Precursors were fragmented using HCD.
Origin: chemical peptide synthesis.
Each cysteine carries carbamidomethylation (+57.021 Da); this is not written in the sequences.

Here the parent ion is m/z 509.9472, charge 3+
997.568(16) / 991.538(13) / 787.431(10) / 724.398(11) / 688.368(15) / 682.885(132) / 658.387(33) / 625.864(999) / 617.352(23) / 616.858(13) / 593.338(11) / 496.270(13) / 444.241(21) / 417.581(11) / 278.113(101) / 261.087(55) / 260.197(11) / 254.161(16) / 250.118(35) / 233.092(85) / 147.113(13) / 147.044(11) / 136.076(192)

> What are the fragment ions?
625.864	y11^2
136.076	imm Y
682.885	y12^2
278.113	b2
261.087	b2-NH3
250.118	a2
658.387	y6
617.352	y11-NH3^2
254.161	PR internal
997.568	y9
616.858	y11-H2O^2
147.113	y1
260.197	y2
417.581	y11^3
593.338	PRPLE internal
787.431	y7

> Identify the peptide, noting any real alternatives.
YNPRPLEGNVQLK, 99%